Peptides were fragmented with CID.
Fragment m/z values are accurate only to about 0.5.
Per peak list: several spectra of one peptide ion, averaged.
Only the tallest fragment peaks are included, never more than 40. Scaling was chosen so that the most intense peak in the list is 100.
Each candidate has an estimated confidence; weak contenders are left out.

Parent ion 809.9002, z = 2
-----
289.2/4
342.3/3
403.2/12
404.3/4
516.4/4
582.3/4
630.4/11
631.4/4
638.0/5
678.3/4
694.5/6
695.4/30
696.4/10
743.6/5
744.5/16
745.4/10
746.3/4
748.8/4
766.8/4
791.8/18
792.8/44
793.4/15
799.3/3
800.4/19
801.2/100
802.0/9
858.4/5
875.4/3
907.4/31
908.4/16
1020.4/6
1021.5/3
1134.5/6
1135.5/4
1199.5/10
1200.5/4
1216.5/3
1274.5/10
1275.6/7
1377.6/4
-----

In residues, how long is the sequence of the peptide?
It contains 13 residues.

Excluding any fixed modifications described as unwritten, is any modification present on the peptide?
None.

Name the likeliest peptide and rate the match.
QINENIYNNINNR
How sure: confident

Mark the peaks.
[(289.2, "y_2"), (403.2, "y_3"), (516.4, "y_4"), (630.4, "y_5"), (744.5, "y_6"), (907.4, "y_7"), (1020.4, "y_8"), (1134.5, "y_9"), (1377.6, "y_11"), (875.4, "b_7"), (1216.5, "b_10"), (582.3, "b_5-NH3"), (694.5, "b_6-H2O"), (695.4, "b_6-NH3"), (858.4, "b_7-NH3"), (1199.5, "b_10-NH3"), (801.2, "precursor-H2O 2+"), (404.3, "y_3 M+1"), (631.4, "y_5 M+1"), (696.4, "b_6-NH3 M+1"), (745.4, "y_6 M+1"), (908.4, "y_7 M+1"), (1021.5, "y_8 M+1"), (1135.5, "y_9 M+1"), (1200.5, "b_10-NH3 M+1")]

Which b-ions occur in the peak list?
b7 and b10.

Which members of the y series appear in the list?
y2, y3, y4, y5, y6, y7, y8, y9 and y11.